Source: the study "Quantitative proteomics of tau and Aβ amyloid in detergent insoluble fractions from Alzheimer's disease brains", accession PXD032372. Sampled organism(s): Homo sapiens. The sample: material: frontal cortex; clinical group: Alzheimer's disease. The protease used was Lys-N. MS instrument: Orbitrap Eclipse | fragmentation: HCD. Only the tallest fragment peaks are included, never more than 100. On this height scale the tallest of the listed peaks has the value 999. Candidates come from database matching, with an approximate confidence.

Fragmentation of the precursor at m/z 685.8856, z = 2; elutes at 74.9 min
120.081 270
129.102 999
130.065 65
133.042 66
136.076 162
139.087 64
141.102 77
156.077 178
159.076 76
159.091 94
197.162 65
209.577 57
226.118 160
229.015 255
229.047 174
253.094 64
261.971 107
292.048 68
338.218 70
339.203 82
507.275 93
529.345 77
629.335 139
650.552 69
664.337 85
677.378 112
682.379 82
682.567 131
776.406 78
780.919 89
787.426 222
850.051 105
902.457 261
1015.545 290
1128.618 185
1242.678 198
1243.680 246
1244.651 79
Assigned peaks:
* 529.345 = y4
* 787.426 = y6 +EE
* 902.457 = y7 +D
* 1015.545 = y8 +L
* 1128.618 = y9 +L
* 1242.678 = y10 +N
* 226.118 = b2-NH3
* 338.218 = b3-H2O
* 339.203 = b3-NH3
* 677.378 = parent-NH3 2+
* 1243.680 = y10 M+1
Call: KNLLDEELQRL
ID confidence: 99%
Competing matches: n/a
Modified residues: none
Calculated monoisotopic mass: 1369.7565 Da
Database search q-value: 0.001
Source protein: Plectin (PLEC, Q15149)
Position in protein: 2339-2349
Taxon: Homo sapiens
Observed mass: 1369.757 Da